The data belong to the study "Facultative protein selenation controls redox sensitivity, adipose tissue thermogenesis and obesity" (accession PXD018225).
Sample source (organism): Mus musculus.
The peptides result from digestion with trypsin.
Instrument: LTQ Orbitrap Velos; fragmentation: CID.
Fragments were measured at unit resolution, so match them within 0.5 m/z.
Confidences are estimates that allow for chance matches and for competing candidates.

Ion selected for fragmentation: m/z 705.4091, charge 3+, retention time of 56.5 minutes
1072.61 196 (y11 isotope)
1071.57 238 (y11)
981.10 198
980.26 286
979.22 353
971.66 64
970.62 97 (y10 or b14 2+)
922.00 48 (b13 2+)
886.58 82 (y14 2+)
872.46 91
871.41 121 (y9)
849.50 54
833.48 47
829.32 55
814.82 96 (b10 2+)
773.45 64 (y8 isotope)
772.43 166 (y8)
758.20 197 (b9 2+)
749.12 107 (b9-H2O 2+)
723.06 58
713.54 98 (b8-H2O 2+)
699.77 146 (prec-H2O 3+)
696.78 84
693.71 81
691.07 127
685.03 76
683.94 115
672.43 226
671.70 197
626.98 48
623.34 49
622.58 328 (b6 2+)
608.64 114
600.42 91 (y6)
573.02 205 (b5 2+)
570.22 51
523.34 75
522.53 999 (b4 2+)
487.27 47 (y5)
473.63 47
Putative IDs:
1. [+229.1629]-LK[+229.1629]C[+125.0477]DTVVTAISAGPR | 99%
Modifications: a TMT 6/10/11-plex tag on the N-terminus, a TMT 6/10/11-plex tag on K2 and N-ethylmaleimide on C3 | Monoisotopic mass: 2113.1971 Da | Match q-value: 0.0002 | From protein: Probable arginine--tRNA ligase, mitochondrial (Rars2, Q3U186) | Order not fixed by the main ion series: K2-D4, T8-A9, S11-G13, P14-R15